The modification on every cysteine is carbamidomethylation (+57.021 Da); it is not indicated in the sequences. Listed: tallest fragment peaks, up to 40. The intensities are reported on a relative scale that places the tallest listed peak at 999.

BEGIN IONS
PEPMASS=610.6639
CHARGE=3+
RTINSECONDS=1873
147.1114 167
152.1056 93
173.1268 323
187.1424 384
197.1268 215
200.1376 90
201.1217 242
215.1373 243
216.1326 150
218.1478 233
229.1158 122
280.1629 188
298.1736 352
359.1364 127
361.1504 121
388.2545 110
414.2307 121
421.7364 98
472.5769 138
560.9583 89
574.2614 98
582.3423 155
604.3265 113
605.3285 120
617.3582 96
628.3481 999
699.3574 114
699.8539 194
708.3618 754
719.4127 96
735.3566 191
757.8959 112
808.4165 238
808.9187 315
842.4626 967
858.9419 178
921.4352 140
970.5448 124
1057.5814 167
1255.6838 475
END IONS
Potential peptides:
- LTTVCPTSKPQTQGLAK (99%)
Mods: only the fixed ones
Elemental formula: C78H136N22O26S
Mass error: -1.0 ppm
Explained intensity: 79%
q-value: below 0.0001
Protein's organism: Homo sapiens
Residues the ladder does not order: P6-T7, S8-K9, P10-Q11, T12-Q13, G14-L15
What each peak is: {"y1": 147.1114, "y2": 218.1478, "y4": 388.2545, "y6": 617.3582, "y8": 842.4626, "y8^2": 421.7364, "y10": 1057.5814, "y12": 1255.6838, "y12^2": 628.3481, "y13^2": 708.3618, "y14^2": 757.8959, "y15^2": 808.4165, "y16^2": 858.9419, "b2": 215.1373, "y2-H2O": 200.1376, "y2-NH3": 201.1217, "y13-H2O^2": 699.3574, "y13-NH3^2": 699.8539, "b2-H2O": 197.1268, "b3-H2O": 298.1736, "a2": 187.1424, "int(SK)": 216.1326, "int(CPT)": 359.1364, "int(TVC)": 361.1504, "int(PTSK)": 414.2307, "y15^2 M+1": 808.9187}

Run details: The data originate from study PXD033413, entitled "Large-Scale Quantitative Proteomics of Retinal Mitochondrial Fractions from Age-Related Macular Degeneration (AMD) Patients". Sample species: Homo sapiens. Sample conditions: material: retinal pigment epithelium, organelle-enriched fraction; clinical group: no AMD (Minnesota Grading System stage 1). Proteins were proteolysed with trypsin. Acquisition was done on Orbitrap Fusion Lumos.